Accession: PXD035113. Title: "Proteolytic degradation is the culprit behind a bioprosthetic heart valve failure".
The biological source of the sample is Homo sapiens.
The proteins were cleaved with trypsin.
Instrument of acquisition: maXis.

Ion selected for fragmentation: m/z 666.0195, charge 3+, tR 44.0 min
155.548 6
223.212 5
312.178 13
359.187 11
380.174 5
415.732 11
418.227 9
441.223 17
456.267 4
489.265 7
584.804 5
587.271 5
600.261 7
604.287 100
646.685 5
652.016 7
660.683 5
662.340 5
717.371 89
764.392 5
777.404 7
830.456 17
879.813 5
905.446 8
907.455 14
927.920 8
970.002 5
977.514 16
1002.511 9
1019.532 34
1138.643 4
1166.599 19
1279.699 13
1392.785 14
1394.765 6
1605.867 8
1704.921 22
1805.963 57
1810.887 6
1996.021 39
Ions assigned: y2 (312.18), y3 (441.22), y4 (604.29), y5 (717.37), y5++ (359.19), y6 (830.46), y6++ (415.73), y7 (977.51), y7++ (489.27), y12 (1605.87), y13 (1704.92), y14 (1805.96), b8 (1019.53), b9 (1166.60), b10 (1279.70), b11 (1392.79), b8-NH3 (1002.51)
Interpretation: [Carbamyl]-FTVDRPFLFLIYEHR
Probability: 0.80
Neutral mass: 1995.037 Da